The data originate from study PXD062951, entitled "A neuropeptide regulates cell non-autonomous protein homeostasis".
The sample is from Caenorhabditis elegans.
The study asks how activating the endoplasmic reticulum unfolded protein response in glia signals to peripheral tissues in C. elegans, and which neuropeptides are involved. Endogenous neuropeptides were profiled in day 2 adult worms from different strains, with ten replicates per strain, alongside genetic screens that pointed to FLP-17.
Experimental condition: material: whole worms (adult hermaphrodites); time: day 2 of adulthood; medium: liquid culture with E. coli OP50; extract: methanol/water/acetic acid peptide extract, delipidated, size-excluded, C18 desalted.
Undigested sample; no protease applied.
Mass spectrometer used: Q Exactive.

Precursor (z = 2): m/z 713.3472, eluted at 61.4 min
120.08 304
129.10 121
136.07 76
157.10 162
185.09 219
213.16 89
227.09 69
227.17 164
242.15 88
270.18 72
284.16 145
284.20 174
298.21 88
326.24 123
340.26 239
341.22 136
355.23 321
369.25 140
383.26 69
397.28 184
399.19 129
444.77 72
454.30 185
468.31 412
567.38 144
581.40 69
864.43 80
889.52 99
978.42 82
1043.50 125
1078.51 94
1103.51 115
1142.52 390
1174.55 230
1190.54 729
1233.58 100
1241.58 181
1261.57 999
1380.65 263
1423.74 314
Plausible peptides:
* SPVDYDRPIM(+15.99)AF-(-0.98)	99%
Elemental formula: C64H96N16O19S | Calculated mass: 1424.6758 Da | Error: +2.8 ppm | Share of listed intensity explained: 47% | Backbone bonds with an ion: 7 of 11 | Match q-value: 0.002 | Protein: Neuropeptide-Like Protein (nlp-13, O44540) | Position in protein: 108-119 | Organism: Caenorhabditis elegans | Measured neutral mass: 1424.680 Da
Annotation:
ion	m/z
y7	864.43
y9	1142.52
y10	1241.58
b2	185.09
b3	284.16
b4	399.19
b9	1043.50
b10	1190.54
b11	1261.57
a2	157.10
a11	1233.58
immonium F	120.08
immonium Y	136.07